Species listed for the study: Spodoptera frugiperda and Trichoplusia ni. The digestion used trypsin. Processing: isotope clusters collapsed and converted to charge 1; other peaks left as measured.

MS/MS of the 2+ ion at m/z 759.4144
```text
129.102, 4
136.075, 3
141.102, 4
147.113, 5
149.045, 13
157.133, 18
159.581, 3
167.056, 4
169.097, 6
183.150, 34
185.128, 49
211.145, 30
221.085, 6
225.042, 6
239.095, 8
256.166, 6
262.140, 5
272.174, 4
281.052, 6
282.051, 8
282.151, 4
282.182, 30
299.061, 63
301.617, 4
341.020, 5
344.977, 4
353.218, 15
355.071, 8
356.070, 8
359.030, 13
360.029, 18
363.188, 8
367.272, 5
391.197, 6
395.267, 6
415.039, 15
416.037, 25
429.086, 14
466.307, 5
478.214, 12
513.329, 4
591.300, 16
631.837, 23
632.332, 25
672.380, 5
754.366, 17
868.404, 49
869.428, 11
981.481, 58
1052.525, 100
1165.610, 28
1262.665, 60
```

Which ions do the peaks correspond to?
147.113 is y1 +K, 262.140 is y2 +D, 363.188 is y3 +T, 478.214 is y4 +D, 591.300 is y5 +L, 754.366 is y6 +Y, 868.404 is y7 +N, 981.481 is y8 +I, 1052.525 is y9 +A, 1165.610 is y10 +L, 1262.665 is y11 +P, 631.837 is y11^2, 185.128 is b2 +LA, 256.166 is b3 +A, 353.218 is b4 +P, 466.307 is b5 +L, 129.102 is y1-H2O, 157.133 is a2, 141.102 is internal-AP-CO, 169.097 is internal-AP, 183.150 is internal-PL-CO, 211.145 is internal-PL, 282.182 is internal-APL, 391.197 is internal-INY, 395.267 is internal-PLAI, 136.075 is imm Y

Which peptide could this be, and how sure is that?
LAAPLAINYLDTDK
Assignment confidence: 0.99

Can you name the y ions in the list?
y1, y2, y3, y4, y5, y6, y7, y8, y9, y10 and y11.

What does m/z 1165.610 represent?
It is y10 at m/z 1165.610: the last 10 residues (LAINYLDTDK), charge 1+.